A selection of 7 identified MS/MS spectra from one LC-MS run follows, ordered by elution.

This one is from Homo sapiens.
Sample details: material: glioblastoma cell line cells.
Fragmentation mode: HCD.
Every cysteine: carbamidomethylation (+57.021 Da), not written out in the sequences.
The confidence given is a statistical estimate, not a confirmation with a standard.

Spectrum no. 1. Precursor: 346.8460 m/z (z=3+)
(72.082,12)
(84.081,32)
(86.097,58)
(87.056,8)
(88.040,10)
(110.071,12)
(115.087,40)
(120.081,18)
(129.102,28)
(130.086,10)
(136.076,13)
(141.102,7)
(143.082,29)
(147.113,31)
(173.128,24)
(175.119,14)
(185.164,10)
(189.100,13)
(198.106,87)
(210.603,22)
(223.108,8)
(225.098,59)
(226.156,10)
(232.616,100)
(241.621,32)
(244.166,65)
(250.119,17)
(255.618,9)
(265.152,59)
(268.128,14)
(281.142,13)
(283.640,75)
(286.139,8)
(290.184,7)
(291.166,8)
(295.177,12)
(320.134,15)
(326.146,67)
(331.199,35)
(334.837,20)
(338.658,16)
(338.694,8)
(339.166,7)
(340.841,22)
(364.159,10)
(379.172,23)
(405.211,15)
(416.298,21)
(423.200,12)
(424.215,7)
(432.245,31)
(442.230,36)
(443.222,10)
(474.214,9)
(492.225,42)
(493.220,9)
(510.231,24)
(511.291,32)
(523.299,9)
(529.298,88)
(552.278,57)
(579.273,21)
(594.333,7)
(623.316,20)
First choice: SHTPSPTSPK
Confidence: 0.99
Explained intensity: 42%; Protein: Adenylyl cyclase-associated protein 2 (CAP2, P40123); Protein positions: 305-314
Peak annotations:
(72.082,12) = unassigned
(84.081,32) = K-NH3 immonium
(86.097,58) = unassigned
(87.056,8) = unassigned
(88.040,10) = unassigned
(110.071,12) = H immonium
(115.087,40) = unassigned
(120.081,18) = unassigned
(129.102,28) = y1-H2O
(130.086,10) = y1-NH3
(136.076,13) = unassigned
(141.102,7) = unassigned
(143.082,29) = unassigned
(147.113,31) = y1
(173.128,24) = unassigned
(175.119,14) = unassigned
(185.164,10) = unassigned
(189.100,13) = unassigned
(198.106,87) = unassigned
(210.603,22) = unassigned
(223.108,8) = unassigned
(225.098,59) = b2
(226.156,10) = y2-H2O
(232.616,100) = unassigned
(241.621,32) = unassigned
(244.166,65) = y2
(250.119,17) = unassigned
(255.618,9) = b5(2+)
(265.152,59) = y5(2+)
(268.128,14) = internal-TPS-H2O
(281.142,13) = unassigned
(283.640,75) = unassigned
(286.139,8) = internal-TPS
(290.184,7) = unassigned
(291.166,8) = unassigned
(295.177,12) = unassigned
(320.134,15) = unassigned
(326.146,67) = b3
(331.199,35) = y3
(334.837,20) = unassigned
(338.658,16) = unassigned
(338.694,8) = unassigned
(339.166,7) = unassigned
(340.841,22) = precursor-H2O(3+)
(364.159,10) = unassigned
(379.172,23) = unassigned
(405.211,15) = unassigned
(416.298,21) = unassigned
(423.200,12) = b4
(424.215,7) = unassigned
(432.245,31) = y4
(442.230,36) = unassigned
(443.222,10) = unassigned
(474.214,9) = unassigned
(492.225,42) = b5-H2O
(493.220,9) = unassigned
(510.231,24) = b5
(511.291,32) = y5-H2O
(523.299,9) = unassigned
(529.298,88) = y5
(552.278,57) = unassigned
(579.273,21) = unassigned
(594.333,7) = unassigned
(623.316,20) = unassigned

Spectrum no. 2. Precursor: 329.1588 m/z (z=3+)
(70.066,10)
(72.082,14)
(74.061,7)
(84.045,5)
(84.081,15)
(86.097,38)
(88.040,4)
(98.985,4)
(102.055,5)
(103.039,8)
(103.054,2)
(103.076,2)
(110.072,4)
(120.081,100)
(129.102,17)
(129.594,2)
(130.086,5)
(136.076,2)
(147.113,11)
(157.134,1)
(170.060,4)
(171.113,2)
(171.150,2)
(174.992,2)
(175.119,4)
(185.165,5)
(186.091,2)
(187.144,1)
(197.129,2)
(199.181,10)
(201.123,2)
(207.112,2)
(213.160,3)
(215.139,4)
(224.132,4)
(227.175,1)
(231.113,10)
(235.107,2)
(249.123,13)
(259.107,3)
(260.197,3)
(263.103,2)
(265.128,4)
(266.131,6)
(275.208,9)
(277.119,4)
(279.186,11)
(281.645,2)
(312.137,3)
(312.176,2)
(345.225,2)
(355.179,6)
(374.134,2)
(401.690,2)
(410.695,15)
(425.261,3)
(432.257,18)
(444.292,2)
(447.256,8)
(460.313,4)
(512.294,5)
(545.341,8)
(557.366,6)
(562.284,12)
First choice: FQ(deam)FDGDKK
Confidence: 0.95
Explained intensity: 51%; Protein: 6-phosphogluconate dehydrogenase, decarboxylating (PGD, P52209); Protein positions: 310-317
Peak annotations:
(70.066,10) = unassigned
(72.082,14) = unassigned
(74.061,7) = y1(2+)
(84.045,5) = unassigned
(84.081,15) = K-NH3 immonium
(86.097,38) = unassigned
(88.040,4) = D immonium
(98.985,4) = unassigned
(102.055,5) = unassigned
(103.039,8) = unassigned
(103.054,2) = unassigned
(103.076,2) = unassigned
(110.072,4) = unassigned
(120.081,100) = F immonium
(129.102,17) = y1-H2O
(129.594,2) = y2-NH3(2+)
(130.086,5) = y1-NH3
(136.076,2) = unassigned
(147.113,11) = y1
(157.134,1) = unassigned
(170.060,4) = unassigned
(171.113,2) = unassigned
(171.150,2) = unassigned
(174.992,2) = unassigned
(175.119,4) = unassigned
(185.165,5) = unassigned
(186.091,2) = unassigned
(187.144,1) = unassigned
(197.129,2) = unassigned
(199.181,10) = unassigned
(201.123,2) = unassigned
(207.112,2) = unassigned
(213.160,3) = unassigned
(215.139,4) = unassigned
(224.132,4) = y4(2+)
(227.175,1) = unassigned
(231.113,10) = unassigned
(235.107,2) = internal-FD-CO
(249.123,13) = a2
(259.107,3) = b2-H2O
(260.197,3) = unassigned
(263.103,2) = internal-FD
(265.128,4) = unassigned
(266.131,6) = unassigned
(275.208,9) = y2
(277.119,4) = b2
(279.186,11) = unassigned
(281.645,2) = y5(2+)
(312.137,3) = unassigned
(312.176,2) = unassigned
(345.225,2) = unassigned
(355.179,6) = y6(2+)
(374.134,2) = unassigned
(401.690,2) = unassigned
(410.695,15) = y7-H2O(2+)
(425.261,3) = unassigned
(432.257,18) = unassigned
(444.292,2) = unassigned
(447.256,8) = y4
(460.313,4) = unassigned
(512.294,5) = unassigned
(545.341,8) = unassigned
(557.366,6) = unassigned
(562.284,12) = y5

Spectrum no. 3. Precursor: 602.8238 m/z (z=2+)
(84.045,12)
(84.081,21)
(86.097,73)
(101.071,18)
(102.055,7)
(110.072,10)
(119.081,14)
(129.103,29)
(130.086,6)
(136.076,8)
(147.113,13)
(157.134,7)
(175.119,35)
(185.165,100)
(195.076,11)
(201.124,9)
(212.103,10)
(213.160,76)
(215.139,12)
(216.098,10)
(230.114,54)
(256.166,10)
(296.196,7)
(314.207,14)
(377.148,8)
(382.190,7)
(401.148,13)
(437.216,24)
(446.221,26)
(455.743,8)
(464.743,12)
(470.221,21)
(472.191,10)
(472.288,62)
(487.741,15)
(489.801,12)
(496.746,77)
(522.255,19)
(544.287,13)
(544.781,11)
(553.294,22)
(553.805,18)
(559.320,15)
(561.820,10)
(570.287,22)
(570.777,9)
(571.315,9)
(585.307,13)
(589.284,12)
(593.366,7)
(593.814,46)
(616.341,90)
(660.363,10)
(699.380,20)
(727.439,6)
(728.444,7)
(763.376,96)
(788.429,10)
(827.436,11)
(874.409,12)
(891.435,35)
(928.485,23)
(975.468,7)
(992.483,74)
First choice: VLTQM(ox)GSPSIR
Confidence: 0.99
Explained intensity: 73%; Protein: Mothers against decapentaplegic homolog 3 (SMAD3, P84022); Protein positions: 410-420
Peak annotations:
(84.045,12) = Q-NH3 immonium
(84.081,21) = unassigned
(86.097,73) = L/I immonium
(101.071,18) = Q immonium
(102.055,7) = unassigned
(110.072,10) = unassigned
(119.081,14) = unassigned
(129.103,29) = unassigned
(130.086,6) = unassigned
(136.076,8) = unassigned
(147.113,13) = unassigned
(157.134,7) = unassigned
(175.119,35) = y1
(185.165,100) = a2
(195.076,11) = unassigned
(201.124,9) = internal-SI
(212.103,10) = internal-TQ-H2O
(213.160,76) = b2
(215.139,12) = internal-LT
(216.098,10) = unassigned
(230.114,54) = internal-TQ
(256.166,10) = unassigned
(296.196,7) = b3-H2O
(314.207,14) = b3
(377.148,8) = internal-TQM(ox)
(382.190,7) = y7(2+)
(401.148,13) = unassigned
(437.216,24) = y8-H2O(2+)
(446.221,26) = y8(2+)
(455.743,8) = unassigned
(464.743,12) = y9-CH4SO(2+)
(470.221,21) = unassigned
(472.191,10) = unassigned
(472.288,62) = y4
(487.741,15) = y9-H2O(2+)
(489.801,12) = unassigned
(496.746,77) = y9(2+)
(522.255,19) = unassigned
(544.287,13) = y10-H2O(2+)
(544.781,11) = unassigned
(553.294,22) = unassigned
(553.805,18) = unassigned
(559.320,15) = y5
(561.820,10) = unassigned
(570.287,22) = unassigned
(570.777,9) = unassigned
(571.315,9) = unassigned
(585.307,13) = unassigned
(589.284,12) = unassigned
(593.366,7) = unassigned
(593.814,46) = precursor-H2O(2+)
(616.341,90) = y6
(660.363,10) = unassigned
(699.380,20) = y7-CH4SO
(727.439,6) = unassigned
(728.444,7) = unassigned
(763.376,96) = y7
(788.429,10) = unassigned
(827.436,11) = y8-CH4SO
(874.409,12) = y8-NH3
(891.435,35) = y8
(928.485,23) = y9-CH4SO
(975.468,7) = unassigned
(992.483,74) = y9

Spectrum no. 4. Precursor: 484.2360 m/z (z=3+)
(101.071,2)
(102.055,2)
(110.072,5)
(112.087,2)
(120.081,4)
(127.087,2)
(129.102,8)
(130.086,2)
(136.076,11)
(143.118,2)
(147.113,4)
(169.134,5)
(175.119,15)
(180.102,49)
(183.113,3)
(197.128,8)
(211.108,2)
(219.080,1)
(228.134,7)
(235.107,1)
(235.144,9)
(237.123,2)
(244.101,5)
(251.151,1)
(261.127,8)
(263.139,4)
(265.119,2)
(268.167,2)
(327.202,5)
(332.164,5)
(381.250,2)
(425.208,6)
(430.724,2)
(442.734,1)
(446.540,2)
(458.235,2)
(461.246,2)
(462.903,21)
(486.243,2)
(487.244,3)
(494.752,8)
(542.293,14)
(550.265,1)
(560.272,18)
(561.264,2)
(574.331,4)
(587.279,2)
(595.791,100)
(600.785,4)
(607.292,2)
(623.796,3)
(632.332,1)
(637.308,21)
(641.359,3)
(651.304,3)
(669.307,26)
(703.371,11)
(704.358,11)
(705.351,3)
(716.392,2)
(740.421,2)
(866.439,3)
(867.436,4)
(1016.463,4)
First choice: LM(ox)AMQRPGPYDR
Confidence: 0.99
Explained intensity: 55%
Peak annotations:
(101.071,2) = Q immonium
(102.055,2) = unassigned
(110.072,5) = unassigned
(112.087,2) = R-NH3 immonium
(120.081,4) = unassigned
(127.087,2) = unassigned
(129.102,8) = unassigned
(130.086,2) = unassigned
(136.076,11) = Y immonium
(143.118,2) = unassigned
(147.113,4) = unassigned
(169.134,5) = unassigned
(175.119,15) = y1
(180.102,49) = unassigned
(183.113,3) = unassigned
(197.128,8) = b2-CH4SO
(211.108,2) = unassigned
(219.080,1) = internal-M(ox)A
(228.134,7) = unassigned
(235.107,1) = unassigned
(235.144,9) = unassigned
(237.123,2) = unassigned
(244.101,5) = unassigned
(251.151,1) = unassigned
(261.127,8) = b2
(263.139,4) = unassigned
(265.119,2) = unassigned
(268.167,2) = b3-CH4SO
(327.202,5) = unassigned
(332.164,5) = b3
(381.250,2) = unassigned
(425.208,6) = unassigned
(430.724,2) = y7(2+)
(442.734,1) = unassigned
(446.540,2) = y11(3+)
(458.235,2) = unassigned
(461.246,2) = unassigned
(462.903,21) = precursor-CH4SO(3+)
(486.243,2) = y8-NH3(2+)
(487.244,3) = internal-AMQR
(494.752,8) = y8(2+)
(542.293,14) = unassigned
(550.265,1) = y4
(560.272,18) = y9(2+)
(561.264,2) = unassigned
(574.331,4) = unassigned
(587.279,2) = y10-NH3(2+)
(595.791,100) = y10(2+)
(600.785,4) = unassigned
(607.292,2) = unassigned
(623.796,3) = unassigned
(632.332,1) = unassigned
(637.308,21) = y11-CH4SO(2+)
(641.359,3) = unassigned
(651.304,3) = unassigned
(669.307,26) = y11(2+)
(703.371,11) = unassigned
(704.358,11) = unassigned
(705.351,3) = unassigned
(716.392,2) = unassigned
(740.421,2) = unassigned
(866.439,3) = unassigned
(867.436,4) = unassigned
(1016.463,4) = unassigned

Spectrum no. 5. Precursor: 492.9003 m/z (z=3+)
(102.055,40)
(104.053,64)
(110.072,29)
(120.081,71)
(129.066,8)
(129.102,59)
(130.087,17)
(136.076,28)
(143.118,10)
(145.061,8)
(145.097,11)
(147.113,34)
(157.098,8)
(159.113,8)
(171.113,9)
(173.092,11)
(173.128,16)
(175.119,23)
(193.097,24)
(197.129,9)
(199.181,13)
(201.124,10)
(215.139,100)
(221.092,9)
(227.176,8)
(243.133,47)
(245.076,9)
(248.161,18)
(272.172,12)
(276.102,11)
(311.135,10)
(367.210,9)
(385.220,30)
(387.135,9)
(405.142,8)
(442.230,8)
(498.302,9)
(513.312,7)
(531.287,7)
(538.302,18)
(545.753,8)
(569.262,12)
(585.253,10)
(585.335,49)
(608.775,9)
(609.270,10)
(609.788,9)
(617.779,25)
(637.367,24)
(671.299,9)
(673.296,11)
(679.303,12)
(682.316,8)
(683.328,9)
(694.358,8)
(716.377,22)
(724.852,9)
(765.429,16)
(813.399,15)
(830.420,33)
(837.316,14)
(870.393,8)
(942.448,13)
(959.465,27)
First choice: LESGMQ(deam)NMSIHTK
Confidence: 0.95
Explained intensity: 60%; Protein: Keratin, type II cytoskeletal 8 (KRT8, P05787); Protein positions: 402-414
Peak annotations:
(102.055,40) = E immonium
(104.053,64) = M immonium
(110.072,29) = H immonium
(120.081,71) = unassigned
(129.066,8) = unassigned
(129.102,59) = y1-H2O
(130.087,17) = y1-NH3
(136.076,28) = unassigned
(143.118,10) = unassigned
(145.061,8) = internal-SG
(145.097,11) = unassigned
(147.113,34) = y1
(157.098,8) = unassigned
(159.113,8) = unassigned
(171.113,9) = unassigned
(173.092,11) = unassigned
(173.128,16) = internal-SI-CO
(175.119,23) = unassigned
(193.097,24) = unassigned
(197.129,9) = unassigned
(199.181,13) = unassigned
(201.124,10) = internal-SI
(215.139,100) = a2
(221.092,9) = unassigned
(227.176,8) = unassigned
(243.133,47) = b2
(245.076,9) = unassigned
(248.161,18) = y2
(272.172,12) = unassigned
(276.102,11) = internal-SGM
(311.135,10) = unassigned
(367.210,9) = y3-H2O
(385.220,30) = y3
(387.135,9) = unassigned
(405.142,8) = internal-ESGM
(442.230,8) = unassigned
(498.302,9) = y4
(513.312,7) = unassigned
(531.287,7) = unassigned
(538.302,18) = unassigned
(545.753,8) = y9(2+)
(569.262,12) = unassigned
(585.253,10) = unassigned
(585.335,49) = y5
(608.775,9) = y11-H2O(2+)
(609.270,10) = y11-NH3(2+)
(609.788,9) = unassigned
(617.779,25) = y11(2+)
(637.367,24) = unassigned
(671.299,9) = unassigned
(673.296,11) = y12-H2O(2+)
(679.303,12) = unassigned
(682.316,8) = unassigned
(683.328,9) = unassigned
(694.358,8) = unassigned
(716.377,22) = y6
(724.852,9) = unassigned
(765.429,16) = unassigned
(813.399,15) = y7-NH3
(830.420,33) = y7
(837.316,14) = unassigned
(870.393,8) = unassigned
(942.448,13) = y8-NH3
(959.465,27) = y8

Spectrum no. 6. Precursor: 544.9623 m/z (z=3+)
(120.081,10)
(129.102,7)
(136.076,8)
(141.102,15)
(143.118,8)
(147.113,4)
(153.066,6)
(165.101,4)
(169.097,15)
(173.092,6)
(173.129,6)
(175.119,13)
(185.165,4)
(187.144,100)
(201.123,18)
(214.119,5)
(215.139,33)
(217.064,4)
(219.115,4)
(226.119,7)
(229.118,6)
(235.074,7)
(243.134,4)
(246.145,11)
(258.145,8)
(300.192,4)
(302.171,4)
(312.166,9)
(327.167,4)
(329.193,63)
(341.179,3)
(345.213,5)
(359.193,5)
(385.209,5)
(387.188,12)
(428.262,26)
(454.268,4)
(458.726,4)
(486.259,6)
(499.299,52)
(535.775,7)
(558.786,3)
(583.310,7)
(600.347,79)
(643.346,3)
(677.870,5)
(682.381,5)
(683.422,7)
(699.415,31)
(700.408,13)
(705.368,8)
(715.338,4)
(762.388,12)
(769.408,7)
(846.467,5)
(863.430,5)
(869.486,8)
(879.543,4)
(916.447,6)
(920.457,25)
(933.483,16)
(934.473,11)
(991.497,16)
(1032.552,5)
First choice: TLSGLEVSM(ox)VTAVPGR
Confidence: 0.99
Explained intensity: 68%; Protein: Glutathione reductase, mitochondrial (GSR, P00390); Protein positions: 301-316
Peak annotations:
(120.081,10) = unassigned
(129.102,7) = unassigned
(136.076,8) = unassigned
(141.102,15) = unassigned
(143.118,8) = unassigned
(147.113,4) = unassigned
(153.066,6) = unassigned
(165.101,4) = y3(2+)
(169.097,15) = unassigned
(173.092,6) = internal-TA
(173.129,6) = internal-LS-CO
(175.119,13) = y1
(185.165,4) = unassigned
(187.144,100) = a2
(201.123,18) = internal-LS
(214.119,5) = unassigned
(215.139,33) = b2
(217.064,4) = internal-SM(ox)-H2O
(219.115,4) = unassigned
(226.119,7) = unassigned
(229.118,6) = internal-EV
(235.074,7) = internal-SM(ox)
(243.134,4) = internal-LE
(246.145,11) = unassigned
(258.145,8) = internal-LSG
(300.192,4) = unassigned
(302.171,4) = b3
(312.166,9) = y3-NH3
(327.167,4) = unassigned
(329.193,63) = y3
(341.179,3) = b4-H2O
(345.213,5) = unassigned
(359.193,5) = b4
(385.209,5) = unassigned
(387.188,12) = internal-SGLE
(428.262,26) = y4
(454.268,4) = b5-H2O
(458.726,4) = unassigned
(486.259,6) = unassigned
(499.299,52) = y5
(535.775,7) = unassigned
(558.786,3) = unassigned
(583.310,7) = b6-H2O
(600.347,79) = y6
(643.346,3) = unassigned
(677.870,5) = unassigned
(682.381,5) = b7-H2O
(683.422,7) = unassigned
(699.415,31) = y7
(700.408,13) = unassigned
(705.368,8) = unassigned
(715.338,4) = unassigned
(762.388,12) = unassigned
(769.408,7) = b8-H2O
(846.467,5) = unassigned
(863.430,5) = unassigned
(869.486,8) = y9-CH4SO
(879.543,4) = unassigned
(916.447,6) = b9-H2O
(920.457,25) = unassigned
(933.483,16) = y9
(934.473,11) = unassigned
(991.497,16) = unassigned
(1032.552,5) = y10

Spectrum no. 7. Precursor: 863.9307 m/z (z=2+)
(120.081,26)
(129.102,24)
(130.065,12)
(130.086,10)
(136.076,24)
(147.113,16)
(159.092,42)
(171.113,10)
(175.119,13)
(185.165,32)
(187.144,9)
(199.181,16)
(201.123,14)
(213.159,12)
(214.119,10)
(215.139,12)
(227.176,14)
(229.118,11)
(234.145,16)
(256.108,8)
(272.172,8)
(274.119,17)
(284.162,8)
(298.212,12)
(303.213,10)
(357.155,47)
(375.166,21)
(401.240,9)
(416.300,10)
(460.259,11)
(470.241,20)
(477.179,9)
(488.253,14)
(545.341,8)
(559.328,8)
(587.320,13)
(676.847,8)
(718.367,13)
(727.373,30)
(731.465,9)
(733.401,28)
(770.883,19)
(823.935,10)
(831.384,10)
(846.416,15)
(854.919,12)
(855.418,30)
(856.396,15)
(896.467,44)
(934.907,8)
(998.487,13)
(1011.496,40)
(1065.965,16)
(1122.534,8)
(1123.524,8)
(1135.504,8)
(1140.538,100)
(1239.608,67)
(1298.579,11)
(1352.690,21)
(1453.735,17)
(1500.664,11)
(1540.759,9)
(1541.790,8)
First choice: WSTLVEDYGMELRK
Confidence: 0.99
Explained intensity: 75%; Protein: 26S proteasome non-ATPase regulatory subunit 12 (PSMD12, O00232); Protein positions: 317-330
Peak annotations:
(120.081,26) = unassigned
(129.102,24) = y1-H2O
(130.065,12) = unassigned
(130.086,10) = y1-NH3
(136.076,24) = Y immonium
(147.113,16) = y1
(159.092,42) = W immonium
(171.113,10) = unassigned
(175.119,13) = unassigned
(185.165,32) = internal-LV-CO
(187.144,9) = internal-TL-CO
(199.181,16) = unassigned
(201.123,14) = internal-VE-CO
(213.159,12) = internal-LV
(214.119,10) = unassigned
(215.139,12) = internal-TL
(227.176,14) = unassigned
(229.118,11) = internal-VE
(234.145,16) = unassigned
(256.108,8) = b2-H2O
(272.172,8) = unassigned
(274.119,17) = b2
(284.162,8) = unassigned
(298.212,12) = unassigned
(303.213,10) = y2
(357.155,47) = b3-H2O
(375.166,21) = b3
(401.240,9) = internal-STLV
(416.300,10) = y3
(460.259,11) = a4
(470.241,20) = b4-H2O
(477.179,9) = unassigned
(488.253,14) = b4
(545.341,8) = y4
(559.328,8) = a5
(587.320,13) = b5
(676.847,8) = y11(2+)
(718.367,13) = y12-H2O(2+)
(727.373,30) = y12(2+)
(731.465,9) = unassigned
(733.401,28) = y6
(770.883,19) = y13(2+)
(823.935,10) = unassigned
(831.384,10) = b7
(846.416,15) = unassigned
(854.919,12) = precursor-H2O(2+)
(855.418,30) = precursor-NH3(2+)
(856.396,15) = unassigned
(896.467,44) = y7
(934.907,8) = unassigned
(998.487,13) = unassigned
(1011.496,40) = y8
(1065.965,16) = unassigned
(1122.534,8) = y9-H2O
(1123.524,8) = unassigned
(1135.504,8) = unassigned
(1140.538,100) = y9
(1239.608,67) = y10
(1298.579,11) = unassigned
(1352.690,21) = y11
(1453.735,17) = y12
(1500.664,11) = unassigned
(1540.759,9) = y13
(1541.790,8) = unassigned